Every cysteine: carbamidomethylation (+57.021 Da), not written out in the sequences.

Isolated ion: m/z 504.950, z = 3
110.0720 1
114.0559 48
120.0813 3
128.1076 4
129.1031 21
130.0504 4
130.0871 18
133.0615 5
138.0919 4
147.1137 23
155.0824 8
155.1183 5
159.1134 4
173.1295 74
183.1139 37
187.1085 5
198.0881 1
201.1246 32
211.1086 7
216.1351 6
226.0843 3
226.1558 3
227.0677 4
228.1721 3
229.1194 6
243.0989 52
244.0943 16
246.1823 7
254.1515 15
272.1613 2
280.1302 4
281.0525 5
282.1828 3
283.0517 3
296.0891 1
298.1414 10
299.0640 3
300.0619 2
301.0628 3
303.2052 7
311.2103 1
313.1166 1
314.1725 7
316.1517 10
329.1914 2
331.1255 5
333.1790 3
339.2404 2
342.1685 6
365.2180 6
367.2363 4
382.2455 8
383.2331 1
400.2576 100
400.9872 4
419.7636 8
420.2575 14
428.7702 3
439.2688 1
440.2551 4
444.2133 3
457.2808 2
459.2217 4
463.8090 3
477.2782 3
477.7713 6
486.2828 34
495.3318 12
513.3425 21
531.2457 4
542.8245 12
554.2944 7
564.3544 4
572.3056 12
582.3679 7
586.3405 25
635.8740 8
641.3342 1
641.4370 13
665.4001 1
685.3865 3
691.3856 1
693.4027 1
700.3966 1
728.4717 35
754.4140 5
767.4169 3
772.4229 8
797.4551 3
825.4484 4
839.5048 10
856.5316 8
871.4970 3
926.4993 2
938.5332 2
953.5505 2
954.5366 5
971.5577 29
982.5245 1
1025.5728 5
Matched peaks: y1 +K 147.1137, y2 +V 246.1823, y3 +G 303.2052, y4 +P 400.2576, y5 +L 513.3425, y6 +K 641.4370, y7 +S 728.4717, y8 +Q 856.5316, y8(2+) 428.7702, y9 +D 971.5577, y9(2+) 486.2828, y10(2+) +I 542.8245, y11(2+) +S 586.3405, y12(2+) +V 635.8740, y13(2+) +E 700.3966, b1 +(+42.01)-A 114.0559, b2 +E 243.0989, b3 +V 342.1685, y1-H2O 129.1031, y1-NH3 130.0871, y2-H2O 228.1721, y4-H2O 382.2455, y4-NH3 383.2331, y8-NH3 839.5048, y8-H2O(2+) 419.7636, y8-NH3(2+) 420.2575, y9-H2O 953.5505, y9-NH3 954.5366, y9-H2O(2+) 477.2782, y9-NH3(2+) 477.7713, y13-H2O(2+) 691.3856, a3 314.1725, int PG 155.0824, int VS-CO 159.1134, int SI-CO 173.1295, int SI-H2O 183.1139, int VS 187.1085, int SI 201.1246, int EV-H2O 211.1086, int SK 216.1351, int EV 229.1194, int DQ 244.0943, int PGV 254.1515, int EVS-H2O 298.1414, int DQS-H2O 313.1166, int EVS 316.1517, int DQS 331.1255, int KLP 339.2404, int LPGV 367.2363, int SIDQ 444.2133, int QSKL 457.2808, int DQSK 459.2217
Proposed peptide: (+42.01)-AEVSIDQSKLPGVK
How sure: 99%
Chemical formula: C66H113N17O23
Calculated mass: 1511.8195 Da
Explained intensity: 82%
Stretches of unproven order: none

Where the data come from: Taxonomy: Homo sapiens. Proteolytic enzyme: trypsin. The method of fragmentation was HCD.